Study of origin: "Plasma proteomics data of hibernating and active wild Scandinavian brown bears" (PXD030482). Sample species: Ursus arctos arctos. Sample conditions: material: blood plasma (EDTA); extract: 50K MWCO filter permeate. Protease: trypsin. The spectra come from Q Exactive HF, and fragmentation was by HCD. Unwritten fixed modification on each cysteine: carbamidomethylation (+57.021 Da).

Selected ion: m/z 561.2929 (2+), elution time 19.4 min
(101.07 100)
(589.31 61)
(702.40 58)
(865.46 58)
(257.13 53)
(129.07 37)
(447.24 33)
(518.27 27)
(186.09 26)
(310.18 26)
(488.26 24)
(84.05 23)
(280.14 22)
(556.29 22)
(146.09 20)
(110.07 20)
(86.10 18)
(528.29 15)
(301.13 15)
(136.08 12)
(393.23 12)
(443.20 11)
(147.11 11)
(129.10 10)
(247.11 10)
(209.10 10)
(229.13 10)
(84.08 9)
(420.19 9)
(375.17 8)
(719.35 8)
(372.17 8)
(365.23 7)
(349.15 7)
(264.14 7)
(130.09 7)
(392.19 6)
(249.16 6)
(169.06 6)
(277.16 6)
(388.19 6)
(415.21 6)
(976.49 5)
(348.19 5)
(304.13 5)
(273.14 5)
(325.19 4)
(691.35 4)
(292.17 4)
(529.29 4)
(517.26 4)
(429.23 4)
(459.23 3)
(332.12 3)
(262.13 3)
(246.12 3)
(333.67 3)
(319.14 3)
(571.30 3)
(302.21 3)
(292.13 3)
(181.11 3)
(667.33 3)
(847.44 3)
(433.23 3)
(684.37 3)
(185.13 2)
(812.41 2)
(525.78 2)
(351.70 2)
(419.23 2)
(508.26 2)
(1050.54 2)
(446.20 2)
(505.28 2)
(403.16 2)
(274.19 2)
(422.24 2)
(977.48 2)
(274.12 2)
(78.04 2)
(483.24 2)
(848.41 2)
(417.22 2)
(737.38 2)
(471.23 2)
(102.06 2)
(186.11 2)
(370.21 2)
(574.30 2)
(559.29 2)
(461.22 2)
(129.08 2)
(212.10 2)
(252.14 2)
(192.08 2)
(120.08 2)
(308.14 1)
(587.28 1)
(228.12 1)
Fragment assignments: 147.11 -> y1, 310.18 -> y2, 447.24 -> y3, 518.27 -> y4, 589.31 -> y5, 702.40 -> y6, 351.70 -> y6++, 865.46 -> y7, 433.23 -> y7++, 1050.54 -> y9, 525.78 -> y9++, 129.07 -> b2, 257.13 -> b3, 420.19 -> b4, 812.41 -> b8, 129.10 -> y1-H2O, 130.09 -> y1-NH3, 292.17 -> y2-H2O, 429.23 -> y3-H2O, 976.49 -> y8-NH3, 517.26 -> y9-NH3++, 403.16 -> b4-NH3, 587.28 -> b6-NH3, 101.07 -> a2, 229.13 -> a3, 392.19 -> a4, 181.11 -> int(AH-CO), 185.13 -> int(LA), 186.09 -> int(GQ), 209.10 -> int(AH), 249.16 -> int(YL-CO), 264.14 -> int(QY-CO), 273.14 -> int(HY-CO), 277.16 -> int(YL), 280.14 -> int(AAH), 292.13 -> int(QY), 301.13 -> int(HY), 348.19 -> int(YLA), 349.15 -> int(GQY), 372.17 -> int(AHY), 393.23 -> int(LAAH), 419.23 -> int(YLAA), 443.20 -> int(AAHY), 84.05 -> Q-NH3 immonium, 84.08 -> K-NH3 immonium, 86.10 -> L/I immonium, 110.07 -> H immonium, 136.08 -> Y immonium
Peptide candidates:
* AGQYLAAHYK [near certain, 99%]
Chemical formula: C52H76N14O14; Calculated mass: 1120.5665 Da; Bond coverage: 9 of 9; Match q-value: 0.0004; Order not fixed by the main ion series: none